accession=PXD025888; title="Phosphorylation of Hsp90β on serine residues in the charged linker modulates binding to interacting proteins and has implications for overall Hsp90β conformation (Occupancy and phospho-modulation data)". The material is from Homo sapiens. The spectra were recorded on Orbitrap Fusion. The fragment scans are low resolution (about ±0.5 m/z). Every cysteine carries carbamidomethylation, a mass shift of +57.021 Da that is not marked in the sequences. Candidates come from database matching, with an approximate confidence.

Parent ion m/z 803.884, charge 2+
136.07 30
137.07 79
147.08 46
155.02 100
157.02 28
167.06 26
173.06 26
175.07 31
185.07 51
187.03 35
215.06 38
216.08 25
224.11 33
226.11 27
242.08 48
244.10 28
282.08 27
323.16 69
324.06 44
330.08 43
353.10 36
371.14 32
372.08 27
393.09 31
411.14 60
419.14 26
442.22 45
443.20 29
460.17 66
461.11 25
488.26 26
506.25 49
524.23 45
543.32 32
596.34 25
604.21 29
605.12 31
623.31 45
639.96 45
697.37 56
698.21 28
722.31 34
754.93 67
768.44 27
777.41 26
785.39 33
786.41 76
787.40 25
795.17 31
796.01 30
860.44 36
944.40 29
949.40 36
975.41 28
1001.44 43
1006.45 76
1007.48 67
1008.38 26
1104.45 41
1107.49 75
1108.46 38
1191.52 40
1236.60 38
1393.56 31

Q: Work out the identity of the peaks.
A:
137.07: y1-H2O or b2-H2O
155.02: b2 or y1
224.11: b3-H2O
226.11: y2
242.08: b3
323.16: y3
353.10: b4-H2O
371.14: b4
442.22: y4-H2O
460.17: y4
461.11: y4 isotope
722.31: y6
786.41: b9
787.40: b9 isotope
795.17: precursor-H2O^2+
949.40: y9
1006.45: y10
1107.49: y11
1108.46: y11 isotope
1236.60: y12

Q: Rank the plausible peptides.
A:
1) GPSEETGGAVFDHPAK(+8.01)	99%

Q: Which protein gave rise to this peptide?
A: Cyclin-T1 (CCNT1, O60563), residues 575 to 590.